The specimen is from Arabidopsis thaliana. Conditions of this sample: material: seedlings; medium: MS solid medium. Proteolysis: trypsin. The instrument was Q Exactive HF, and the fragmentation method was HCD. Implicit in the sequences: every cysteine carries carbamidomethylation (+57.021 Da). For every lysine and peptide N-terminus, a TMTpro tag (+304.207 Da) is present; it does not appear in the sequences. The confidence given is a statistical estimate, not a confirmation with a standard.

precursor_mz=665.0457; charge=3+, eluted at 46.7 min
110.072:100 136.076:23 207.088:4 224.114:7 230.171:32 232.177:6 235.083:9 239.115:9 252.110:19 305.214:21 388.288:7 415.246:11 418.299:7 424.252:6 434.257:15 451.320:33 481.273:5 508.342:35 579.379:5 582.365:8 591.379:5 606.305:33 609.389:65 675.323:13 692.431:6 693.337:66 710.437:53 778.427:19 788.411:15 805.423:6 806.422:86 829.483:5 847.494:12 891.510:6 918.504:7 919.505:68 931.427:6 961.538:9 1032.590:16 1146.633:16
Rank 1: EGDSILINHTTGK
Chance of being right: 99%
Could also be: none
Mods: only the fixed ones | Monoisotopic mass: 1992.1137 Da | Error: +0.8 ppm | Explained intensity: 86% | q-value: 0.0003 | Order not fixed by the main ion series: G2-D3
Matched peaks:
110.072 100 immonium H
136.076 23 n/a
207.088 4 n/a
224.114 7 internal-NH-CO
230.171 32 n/a
232.177 6 n/a
235.083 9 n/a
239.115 9 internal-HT
252.110 19 internal-NH
305.214 21 cleaved tag
388.288 7 n/a
415.246 11 y5-H2O++
418.299 7 n/a
424.252 6 y5++
434.257 15 b1+
451.320 33 y1+
481.273 5 y6++
508.342 35 y2+
579.379 5 n/a
582.365 8 n/a
591.379 5 y3-H2O+
606.305 33 b3+
609.389 65 y3+
675.323 13 b4-H2O+
692.431 6 y4-H2O+
693.337 66 b4+
710.437 53 y4+
778.427 19 a5+
788.411 15 b5-H2O+
805.423 6 n/a
806.422 86 b5+
829.483 5 y5-H2O+
847.494 12 y5+
891.510 6 a6+
918.504 7 n/a
919.505 68 b6+
931.427 6 n/a
961.538 9 y6+
1032.590 16 b7+
1146.633 16 b8+